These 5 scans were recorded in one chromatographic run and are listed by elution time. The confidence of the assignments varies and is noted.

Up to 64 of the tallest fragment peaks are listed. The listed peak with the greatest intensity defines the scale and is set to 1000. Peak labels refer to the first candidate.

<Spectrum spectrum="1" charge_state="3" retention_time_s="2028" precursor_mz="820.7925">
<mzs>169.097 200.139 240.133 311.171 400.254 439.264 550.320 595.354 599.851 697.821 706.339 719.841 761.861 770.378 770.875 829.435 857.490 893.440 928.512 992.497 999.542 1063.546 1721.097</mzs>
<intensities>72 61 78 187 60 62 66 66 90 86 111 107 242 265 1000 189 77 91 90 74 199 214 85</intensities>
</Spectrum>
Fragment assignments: {"400.254": "y4", "893.440": "y9", "992.497": "y10 +V", "1063.546": "y11 +A", "200.139": "b2 +AK", "439.264": "b5 +PAA", "829.435": "y9-CH4SO", "928.512": "y10-CH4SO", "999.542": "y11-CH4SO"}
Putative peptide: AKPAAAKGVYVKNVAVTSTM[Oxidation]GPGVK
Probability: 90%
Matched intensity: 29%
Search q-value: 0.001
Protein: Large ribosomal subunit protein uL1 (rplA, Q06797)
Residues the ladder does not order: A1-K2, P3-A5, A6-V14, T17-G21, P22-K25

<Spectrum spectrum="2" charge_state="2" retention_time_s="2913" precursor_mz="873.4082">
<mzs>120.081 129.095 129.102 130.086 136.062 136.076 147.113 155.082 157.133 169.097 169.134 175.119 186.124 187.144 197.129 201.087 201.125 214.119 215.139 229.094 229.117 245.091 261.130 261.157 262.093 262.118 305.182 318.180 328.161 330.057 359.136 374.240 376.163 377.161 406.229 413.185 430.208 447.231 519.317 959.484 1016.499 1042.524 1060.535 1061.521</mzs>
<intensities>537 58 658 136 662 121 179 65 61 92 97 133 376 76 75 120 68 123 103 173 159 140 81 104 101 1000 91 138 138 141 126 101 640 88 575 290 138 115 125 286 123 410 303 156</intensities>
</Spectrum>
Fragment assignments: {"147.113": "y1 +K", "305.182": "y3 +GT", "406.229": "y4 +T", "519.317": "y5 +I", "262.118": "b2 +FN", "376.163": "b3 +N", "129.102": "y1-H2O", "130.086": "y1-NH3", "959.484": "y10-H3PO4", "1060.535": "y11-H3PO4", "245.091": "b2-NH3", "359.136": "b3-NH3", "186.124": "internal NV-CO", "187.144": "internal LT-CO", "197.129": "internal LT-H2O", "201.087": "internal AE", "214.119": "internal NV", "215.139": "internal LT", "229.094": "internal NN", "328.161": "internal NNV", "120.081": "imm F"}
Putative peptide: FNNVLTS[Phospho]NGAEITGTK
Probability: 90%
Alternative assignments: FNNVLT[Phospho]SNGAEITGTK, probability 5%
The peaks do not settle the modification site.
Matched intensity: 63%
Protein: Small ribosomal subunit protein bS6 (rpsF, P21468)
Residues the ladder does not order: F1-N2, V4-E11, G14-T15

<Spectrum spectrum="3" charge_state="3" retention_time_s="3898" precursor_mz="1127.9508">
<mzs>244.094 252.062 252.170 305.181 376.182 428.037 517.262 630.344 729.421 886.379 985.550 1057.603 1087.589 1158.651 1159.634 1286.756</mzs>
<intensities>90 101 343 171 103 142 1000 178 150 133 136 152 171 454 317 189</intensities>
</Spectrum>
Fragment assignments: {"305.181": "y3 +SAK", "517.262": "y5 +PD", "630.344": "y6 +L", "729.421": "y7 +V", "1057.603": "y11", "1158.651": "y12 +T", "1286.756": "y13 +K"}
Putative peptide: [Acetyl]-M[Oxidation]LKPLGDRVVIELVESEEKTASGIVLPDSAK
Probability: 55%

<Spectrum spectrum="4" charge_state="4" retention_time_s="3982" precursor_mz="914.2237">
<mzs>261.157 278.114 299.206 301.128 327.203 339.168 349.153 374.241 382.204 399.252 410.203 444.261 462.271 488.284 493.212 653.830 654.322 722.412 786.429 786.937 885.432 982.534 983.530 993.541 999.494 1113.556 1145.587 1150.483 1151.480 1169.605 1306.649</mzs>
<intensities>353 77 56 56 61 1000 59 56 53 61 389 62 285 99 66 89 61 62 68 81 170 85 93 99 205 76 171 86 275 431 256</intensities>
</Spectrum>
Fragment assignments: {"261.157": "y2 +NK", "374.241": "y3 +L", "488.284": "y4 +N", "885.432": "y7 +SFY", "999.494": "y8 +N", "1169.605": "y10 +GI", "1306.649": "y11 +H", "653.830": "y11^2+", "299.206": "b3 +VAK", "462.271": "b4 +Y", "722.412": "b12^2+", "786.429": "b13^2+ +Q", "993.541": "b17^2+", "444.261": "b4-H2O", "278.114": "internal YN", "301.128": "internal YH", "349.153": "internal NSF", "786.937": "b13^2+ 13C"}
Putative peptide: VAKYNQLLRIEDQLAETAQYHGINSFYNLNK
Probability: 90%
Matched intensity: 51%
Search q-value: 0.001
Protein: Enolase (eno, P37869)
Residues the ladder does not order: V1-K3, N5-D12, L14-T17, A18-Y20, G22-I23, S25-Y27, N30-K31

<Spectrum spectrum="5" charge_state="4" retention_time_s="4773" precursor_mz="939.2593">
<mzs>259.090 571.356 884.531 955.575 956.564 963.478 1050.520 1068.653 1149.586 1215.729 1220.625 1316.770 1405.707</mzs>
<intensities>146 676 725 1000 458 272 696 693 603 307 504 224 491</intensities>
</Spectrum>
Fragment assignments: {"571.356": "y5", "884.531": "y8 +GQK", "955.575": "y9 +A", "1068.653": "y10 +I", "1215.729": "y11 +F", "1316.770": "y12 +T"}
Putative peptide: IVINMGVGDAVQNAKAIDSAVEELTFIAGQKPVVTR
Probability: 60%
Probably co-isolated: TLEEGQAVSFEIVEGNR/2 at m/z 939.47, with y9 1050.520, y10 1149.586, y11 1220.625, y13 1405.707

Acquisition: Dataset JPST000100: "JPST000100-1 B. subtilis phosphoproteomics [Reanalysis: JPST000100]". Organism: Bacillus subtilis. Sample details: extract: phosphopeptide enrichment. Proteins were cut into peptides with trypsin. Run on TripleTOF 5600.